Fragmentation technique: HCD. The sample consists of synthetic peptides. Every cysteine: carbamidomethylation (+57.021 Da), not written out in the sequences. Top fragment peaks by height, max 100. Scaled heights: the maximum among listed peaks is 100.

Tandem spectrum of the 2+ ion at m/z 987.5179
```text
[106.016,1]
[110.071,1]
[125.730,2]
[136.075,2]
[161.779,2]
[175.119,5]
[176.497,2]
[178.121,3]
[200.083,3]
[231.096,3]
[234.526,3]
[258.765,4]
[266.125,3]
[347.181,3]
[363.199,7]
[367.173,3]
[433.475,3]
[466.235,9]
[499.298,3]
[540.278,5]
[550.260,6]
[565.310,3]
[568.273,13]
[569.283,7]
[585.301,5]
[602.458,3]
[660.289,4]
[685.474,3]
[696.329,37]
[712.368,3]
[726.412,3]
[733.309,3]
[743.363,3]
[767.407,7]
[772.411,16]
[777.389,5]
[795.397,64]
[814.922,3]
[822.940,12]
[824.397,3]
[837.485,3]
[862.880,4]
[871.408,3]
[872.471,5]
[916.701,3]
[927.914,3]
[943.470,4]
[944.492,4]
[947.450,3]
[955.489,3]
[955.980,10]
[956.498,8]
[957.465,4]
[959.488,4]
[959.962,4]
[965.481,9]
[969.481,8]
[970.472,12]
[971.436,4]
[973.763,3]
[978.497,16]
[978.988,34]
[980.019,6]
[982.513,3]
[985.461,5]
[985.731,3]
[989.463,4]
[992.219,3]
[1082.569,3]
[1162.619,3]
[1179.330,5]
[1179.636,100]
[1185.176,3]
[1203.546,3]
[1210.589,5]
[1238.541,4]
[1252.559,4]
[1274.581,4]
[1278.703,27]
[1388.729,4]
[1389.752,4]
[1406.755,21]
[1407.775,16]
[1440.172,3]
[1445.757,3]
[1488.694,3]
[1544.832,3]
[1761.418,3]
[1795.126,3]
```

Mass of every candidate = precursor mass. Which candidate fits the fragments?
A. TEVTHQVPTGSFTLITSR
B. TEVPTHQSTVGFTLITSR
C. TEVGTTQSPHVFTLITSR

A; TEVTHQVPTGSFTLITSR.

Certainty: 0.99
Annotated peaks:
  175.119 y1
  363.199 y3
  837.485 y7
  1082.569 y10
  1179.636 y11
  1278.703 y12
  1406.755 y13
  772.411 y14(2+)
  822.940 y15(2+)
  872.471 y16(2+)
  231.096 b2
  568.273 b5
  696.329 b6
  795.397 b7
  569.283 b11(2+)
  1162.619 y11-NH3
  1388.729 y13-H2O
  1389.752 y13-NH3
  550.260 b5-H2O
  777.389 b7-H2O
  540.278 a5
  767.407 a7
  978.497 p-H2O(2+)
  978.988 p-NH3(2+)
  266.125 internal HQ
  367.173 internal THQ
  110.071 immonium H